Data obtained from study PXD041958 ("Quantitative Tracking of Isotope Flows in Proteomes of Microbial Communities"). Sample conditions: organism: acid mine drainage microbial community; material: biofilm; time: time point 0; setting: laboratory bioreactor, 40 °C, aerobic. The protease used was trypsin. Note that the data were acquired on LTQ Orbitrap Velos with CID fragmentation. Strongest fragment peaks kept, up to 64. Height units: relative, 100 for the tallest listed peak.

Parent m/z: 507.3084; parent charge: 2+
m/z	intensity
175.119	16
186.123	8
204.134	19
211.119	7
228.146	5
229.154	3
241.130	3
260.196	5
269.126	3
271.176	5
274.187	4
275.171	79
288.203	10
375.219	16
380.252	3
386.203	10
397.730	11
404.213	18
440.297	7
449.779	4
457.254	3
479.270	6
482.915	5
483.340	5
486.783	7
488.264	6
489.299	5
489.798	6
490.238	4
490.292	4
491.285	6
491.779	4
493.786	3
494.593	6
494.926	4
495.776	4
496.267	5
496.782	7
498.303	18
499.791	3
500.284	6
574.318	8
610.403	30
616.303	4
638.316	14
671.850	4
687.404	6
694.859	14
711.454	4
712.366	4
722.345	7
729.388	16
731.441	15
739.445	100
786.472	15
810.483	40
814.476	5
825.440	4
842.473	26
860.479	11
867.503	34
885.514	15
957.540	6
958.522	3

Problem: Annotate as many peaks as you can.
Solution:
y2 +GK 204.13
y3 +A 275.17
y4 +E 404.21
y6 +AV 574.32
y7 +L 687.40
y8 +V 786.47
b2 +AR 228.15
b4 +VL 440.30
b6 +AV 610.40
b7 +E 739.45
b8 +A 810.48
b9 +G 867.50
y2-H2O 186.12
y4-H2O 386.20
b2-NH3 211.12
a7 711.45
precursor-H2O(2+) 498.30

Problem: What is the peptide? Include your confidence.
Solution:
- ARVLAVEAGK	near certain, 99%

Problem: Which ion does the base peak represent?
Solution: Peak m/z 739.445 -> b7: the first 7 residues (ARVLAVE), charge 1+.

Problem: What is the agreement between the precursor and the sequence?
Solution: With a calculated m/z of 507.3087, the error comes to -0.7 ppm.

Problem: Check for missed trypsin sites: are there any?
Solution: The missed-cleavage count is 1, with no cut after R2.

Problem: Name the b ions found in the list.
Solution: b2, b4, b6, b7, b8 and b9.